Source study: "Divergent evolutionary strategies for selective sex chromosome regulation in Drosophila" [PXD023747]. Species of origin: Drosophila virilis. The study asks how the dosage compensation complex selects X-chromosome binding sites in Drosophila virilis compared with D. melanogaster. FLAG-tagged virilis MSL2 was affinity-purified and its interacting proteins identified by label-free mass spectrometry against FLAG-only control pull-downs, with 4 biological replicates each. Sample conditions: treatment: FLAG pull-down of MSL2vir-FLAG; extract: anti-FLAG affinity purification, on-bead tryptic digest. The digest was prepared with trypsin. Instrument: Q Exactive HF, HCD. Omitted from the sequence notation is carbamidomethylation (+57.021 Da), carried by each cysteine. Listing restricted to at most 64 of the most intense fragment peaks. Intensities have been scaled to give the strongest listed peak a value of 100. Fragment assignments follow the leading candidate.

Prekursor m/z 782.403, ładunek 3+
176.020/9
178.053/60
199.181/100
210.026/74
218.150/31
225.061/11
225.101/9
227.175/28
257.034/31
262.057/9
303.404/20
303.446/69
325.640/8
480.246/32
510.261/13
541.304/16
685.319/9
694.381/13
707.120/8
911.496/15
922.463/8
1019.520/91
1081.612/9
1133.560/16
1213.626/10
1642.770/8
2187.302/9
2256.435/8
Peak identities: a2 = 199.18 | y9 = 1019.52 | y4 = 480.25 | y2 = 218.15 | b2 = 227.18 | y10 = 1133.56 | b6 = 541.30 | b9 = 911.50 | y9^2 = 510.26 | y6 = 694.38 | b11 = 1081.61 | y8 = 922.46
Possible identities:
1) LIGDAAKNQVAMNPNNTIFDAK (0.90)
Modifications: none
Bond coverage: 10 of 21
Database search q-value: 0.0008
Taxon: Drosophila virilis
Observed mass: 2344.187 Da
Order not fixed by the main ion series: G3-A6, K7-Q9, V10-A11, T17-I18, F19-D20, A21-K22